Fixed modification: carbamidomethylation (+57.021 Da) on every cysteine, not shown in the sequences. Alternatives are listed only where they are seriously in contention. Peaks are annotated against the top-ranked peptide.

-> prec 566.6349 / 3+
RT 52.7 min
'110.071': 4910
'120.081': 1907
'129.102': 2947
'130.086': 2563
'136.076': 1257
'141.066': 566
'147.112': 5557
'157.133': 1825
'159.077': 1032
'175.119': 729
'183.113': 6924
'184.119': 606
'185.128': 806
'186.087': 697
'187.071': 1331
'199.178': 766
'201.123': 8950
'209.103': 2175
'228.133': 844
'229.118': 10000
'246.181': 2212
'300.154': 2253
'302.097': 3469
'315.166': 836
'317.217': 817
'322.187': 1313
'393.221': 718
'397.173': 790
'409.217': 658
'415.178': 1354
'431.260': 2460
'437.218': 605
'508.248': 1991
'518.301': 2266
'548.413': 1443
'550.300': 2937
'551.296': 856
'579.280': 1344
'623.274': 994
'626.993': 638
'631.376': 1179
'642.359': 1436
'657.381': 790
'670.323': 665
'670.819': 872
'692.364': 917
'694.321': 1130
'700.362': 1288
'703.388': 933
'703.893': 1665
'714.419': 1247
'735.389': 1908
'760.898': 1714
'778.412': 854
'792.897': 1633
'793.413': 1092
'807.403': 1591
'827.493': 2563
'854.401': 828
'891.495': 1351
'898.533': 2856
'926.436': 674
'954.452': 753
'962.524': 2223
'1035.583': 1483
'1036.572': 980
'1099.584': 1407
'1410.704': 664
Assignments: y1 +K at 147.112, y2 +V at 246.181, y3 +A at 317.217, y4 +N at 431.260, y6 +SI at 631.376, y7 +M[Oxidation] at 778.412, y8 +L at 891.495, y9 +A at 962.524, y10 +H at 1099.584, y10^2 at 550.300, y12^2 +LA at 642.359, y14^2 +AD at 735.389, y15^2 +D at 792.897, b2 +LD at 229.118, b3 +A at 300.154, b4 +D at 415.178, b8 at 807.403, y1-H2O at 129.102, y1-NH3 at 130.086, y8-CH4SO at 827.493, y9-CH4SO at 898.533, y10-CH4SO^2 at 518.301, y14-CH4SO^2 at 703.388, b4-H2O at 397.173, a2 at 201.123, internal LA-CO at 157.133, internal DA-CO at 159.077, internal LA at 185.128, internal NA at 186.087, internal DA at 187.071, internal AH at 209.103, internal IN at 228.133, internal DAD at 302.097, internal SIN at 315.166, internal LAH at 322.187, internal LAHA at 393.221, immonium H at 110.071
Possible peptides:
* LDADLAHALM[Oxidation]SINAVK, probability 0.50
* LDADIAHALM[Oxidation]SINAVK, probability 0.50
Leucine and isoleucine cannot be told apart here.
Precursor neutral mass: 1696.883 Da

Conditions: The protease used was trypsin. Fragmentation: HCD; instrument: Q Exactive.